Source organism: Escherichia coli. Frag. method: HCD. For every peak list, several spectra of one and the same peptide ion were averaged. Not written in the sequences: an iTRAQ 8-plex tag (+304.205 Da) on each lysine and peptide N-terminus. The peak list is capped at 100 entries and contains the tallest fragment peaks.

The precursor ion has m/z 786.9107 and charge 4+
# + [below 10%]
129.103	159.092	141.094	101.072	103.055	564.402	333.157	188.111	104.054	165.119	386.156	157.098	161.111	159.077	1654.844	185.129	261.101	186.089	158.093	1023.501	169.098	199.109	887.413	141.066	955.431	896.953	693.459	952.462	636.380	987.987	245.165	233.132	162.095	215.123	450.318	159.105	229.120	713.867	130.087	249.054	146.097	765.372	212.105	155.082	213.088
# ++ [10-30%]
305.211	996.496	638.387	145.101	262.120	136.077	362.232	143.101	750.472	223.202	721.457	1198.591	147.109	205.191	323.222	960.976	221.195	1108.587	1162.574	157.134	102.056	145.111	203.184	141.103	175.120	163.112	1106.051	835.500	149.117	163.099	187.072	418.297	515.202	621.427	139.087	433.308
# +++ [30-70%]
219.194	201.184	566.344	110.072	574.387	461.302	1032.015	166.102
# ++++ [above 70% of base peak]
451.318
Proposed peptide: GVLFNSGEFNGLDHEAAFNAIADK - 99%
Chemical formula: C127[13C]14H214N36[15N]2O43
From protein: Leucine--tRNA ligase (leuS, P07813)
Location: 379-402
Organism: Escherichia coli
Annotation: 102.06 (E immonium) | 110.07 (H immonium) | 305.21 (whole tag) | 333.16 (AFN internal) | 362.23 (b1) | 433.31 (a2) | 451.32 (y1) | 461.30 (b2) | 566.34 (y2) | 574.39 (b3) | 693.46 (a4) | 721.46 (b4) | 750.47 (y4) | 835.50 (b5) | 952.46 (b15-NH3^2+) | 960.98 (b15^2+) | 987.99 (b16-NH3^2+) | 996.50 (b16^2+) | 1023.50 (b17-NH3^2+) | 1032.02 (b17^2+) | 1108.59 (b8) | 1162.57 (b19^2+) | 1654.84 (b13)